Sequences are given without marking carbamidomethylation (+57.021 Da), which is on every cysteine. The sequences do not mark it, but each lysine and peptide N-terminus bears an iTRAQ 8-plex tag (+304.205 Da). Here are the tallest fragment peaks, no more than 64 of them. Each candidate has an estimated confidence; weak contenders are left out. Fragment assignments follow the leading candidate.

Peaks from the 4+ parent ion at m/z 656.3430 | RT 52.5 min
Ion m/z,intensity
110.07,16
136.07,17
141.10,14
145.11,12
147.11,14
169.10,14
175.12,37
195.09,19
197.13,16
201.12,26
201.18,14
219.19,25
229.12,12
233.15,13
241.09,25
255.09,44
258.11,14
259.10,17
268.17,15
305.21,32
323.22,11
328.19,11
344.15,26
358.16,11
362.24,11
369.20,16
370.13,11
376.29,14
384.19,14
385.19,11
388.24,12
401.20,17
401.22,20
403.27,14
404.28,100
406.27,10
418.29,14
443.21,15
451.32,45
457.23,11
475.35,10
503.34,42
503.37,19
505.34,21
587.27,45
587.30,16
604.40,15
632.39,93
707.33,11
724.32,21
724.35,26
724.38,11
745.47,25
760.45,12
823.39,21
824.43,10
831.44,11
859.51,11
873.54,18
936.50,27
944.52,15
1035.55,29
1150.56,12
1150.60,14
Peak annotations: 175.12 = y1, 401.22 = y3, 587.27 = y5, 724.35 = y6, 936.50 = y8, 1035.55 = y9, 1150.60 = y10, 404.28 = b1, 632.39 = b3, 745.47 = b4, 873.54 = b5, 384.19 = y3-NH3, 707.33 = y6-NH3, 376.29 = a1, 475.35 = a2, 604.40 = a3, 328.19 = internal IDV, 344.15 = internal DID, 110.07 = imm H, 305.21 = cleaved tag
Candidate sequences:
* VVELQEELDIDVLVHGEPER: 99%
Modifications: only the fixed ones; Monoisotopic mass: 2621.3855 Da; Precursor error: -16.2 ppm; Share of listed intensity explained: 44%; Backbone bonds with an ion: 11 of 19; Residues the ladder does not order: V2-E3, E6-I10, L13-V14, G16-E17, P18-E19

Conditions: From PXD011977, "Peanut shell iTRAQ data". This one is from Arachis hypogaea. The sample: run type: fraction series; material: shell; extract: high-pH reversed-phase peptide fraction; itraq channels: mixed treatment conditions. Cleaved with trypsin. Acquisition was done on TripleTOF 5600.